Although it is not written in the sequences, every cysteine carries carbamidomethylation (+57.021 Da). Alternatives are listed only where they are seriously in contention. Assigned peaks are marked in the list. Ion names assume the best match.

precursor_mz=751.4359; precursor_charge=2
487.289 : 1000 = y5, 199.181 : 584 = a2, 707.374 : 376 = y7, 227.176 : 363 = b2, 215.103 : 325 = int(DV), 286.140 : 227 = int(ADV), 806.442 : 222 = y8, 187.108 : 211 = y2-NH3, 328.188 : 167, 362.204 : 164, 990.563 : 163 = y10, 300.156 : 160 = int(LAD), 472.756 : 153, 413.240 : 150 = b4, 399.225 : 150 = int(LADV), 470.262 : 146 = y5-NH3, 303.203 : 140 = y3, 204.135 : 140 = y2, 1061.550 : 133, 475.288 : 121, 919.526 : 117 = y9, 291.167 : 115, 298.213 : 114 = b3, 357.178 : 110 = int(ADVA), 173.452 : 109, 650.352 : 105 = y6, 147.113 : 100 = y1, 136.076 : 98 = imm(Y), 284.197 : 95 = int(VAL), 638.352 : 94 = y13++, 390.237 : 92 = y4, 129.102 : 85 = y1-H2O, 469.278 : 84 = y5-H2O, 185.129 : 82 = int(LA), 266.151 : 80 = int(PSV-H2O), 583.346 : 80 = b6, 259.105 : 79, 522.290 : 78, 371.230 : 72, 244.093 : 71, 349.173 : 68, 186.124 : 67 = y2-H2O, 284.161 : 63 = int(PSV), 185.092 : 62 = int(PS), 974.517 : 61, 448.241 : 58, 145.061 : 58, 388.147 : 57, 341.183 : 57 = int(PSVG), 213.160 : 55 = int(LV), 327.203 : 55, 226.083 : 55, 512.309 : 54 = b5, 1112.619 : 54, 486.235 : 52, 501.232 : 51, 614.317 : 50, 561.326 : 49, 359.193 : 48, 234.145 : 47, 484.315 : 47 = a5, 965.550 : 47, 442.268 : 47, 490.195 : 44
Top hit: LLADVALVGYPSVGK [confident, 99%]
Modifications: none | Molecular formula: C70H116N16O20 | Calculated monoisotopic mass: 1500.8552 Da | Precursor error: +1.4 ppm | Backbone bonds with an ion: 13 of 14 | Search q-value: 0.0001 | Protein: GTPase Obg (obg, Q8RHS8) | Taxon: Fusobacterium nucleatum | Precursor neutral mass: 1500.857 Da
Looks chimeric with: SGNEFNVLYLAGSK (2+, m/z 749.88): b2 (145.061) | y2 (234.145) | b3 (259.105) | y3 (291.167) | y4 (362.204) | b4 (388.147) | y5 (475.288)

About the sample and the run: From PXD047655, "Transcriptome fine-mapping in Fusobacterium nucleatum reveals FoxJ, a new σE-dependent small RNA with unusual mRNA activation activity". The sample was obtained from Fusobacterium nucleatum subsp. nucleatum ATCC 23726. Sample details: strain: ATCC 23726; material: cells; genome: NZ_CP028109.1. Peptides were produced with trypsin as the protease. Data were collected with HCD fragmentation on Orbitrap Fusion.